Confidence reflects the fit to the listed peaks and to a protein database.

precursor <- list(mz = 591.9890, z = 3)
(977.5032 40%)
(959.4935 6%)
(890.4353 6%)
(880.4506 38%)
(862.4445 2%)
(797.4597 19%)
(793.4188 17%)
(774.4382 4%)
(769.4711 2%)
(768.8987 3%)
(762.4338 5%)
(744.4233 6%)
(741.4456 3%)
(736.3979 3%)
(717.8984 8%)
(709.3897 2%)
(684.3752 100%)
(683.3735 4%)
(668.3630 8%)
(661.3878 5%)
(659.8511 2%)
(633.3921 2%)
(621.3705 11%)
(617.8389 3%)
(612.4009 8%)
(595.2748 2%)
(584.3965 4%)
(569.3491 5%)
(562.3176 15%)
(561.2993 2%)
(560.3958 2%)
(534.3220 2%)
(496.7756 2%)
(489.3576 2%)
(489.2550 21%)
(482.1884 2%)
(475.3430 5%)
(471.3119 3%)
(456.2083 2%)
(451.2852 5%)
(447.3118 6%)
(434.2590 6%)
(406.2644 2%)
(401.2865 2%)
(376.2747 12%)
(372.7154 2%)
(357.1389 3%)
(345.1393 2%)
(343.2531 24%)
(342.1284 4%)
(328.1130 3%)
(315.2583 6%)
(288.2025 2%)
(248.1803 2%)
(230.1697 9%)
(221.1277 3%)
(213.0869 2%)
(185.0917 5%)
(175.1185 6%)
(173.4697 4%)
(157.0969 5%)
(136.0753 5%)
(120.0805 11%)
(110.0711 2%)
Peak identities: 175.1185: y1, 288.2025: y2, 401.2865: y3, 736.3979: y5, 793.4188: y6, 880.4506: y7, 977.5032: y8, 489.2550: y8(2+), 343.2531: b1, 569.3491: b3, 684.3752: b4, 797.4597: b5, 862.4445: y7-H2O, 959.4935: y8-H2O, 315.2583: a1, 157.0969: int(PS-CO), 185.0917: int(PS), 342.1284: int(PED), 136.0753: immonium Y, 230.1697: tag ion
Candidates, best first: {"[TMT6plex]-IPEDIPSGD[Carbamidomethyl]YLLR": 0.35}

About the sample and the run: Species: Thermochaetoides thermophila. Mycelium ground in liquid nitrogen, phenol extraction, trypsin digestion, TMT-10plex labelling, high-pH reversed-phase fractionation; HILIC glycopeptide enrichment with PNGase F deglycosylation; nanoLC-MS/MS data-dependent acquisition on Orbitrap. Sample details: strain: CGMCC 3.17990; material: mycelium; medium: CCM medium; time: 3 days growth; temperature: 30, 50 and 55 °C mixed in one TMT set; fraction: 16. The proteins had been digested by trypsin. The fragmentation method was HCD, and the measurements were made on Q Exactive Plus.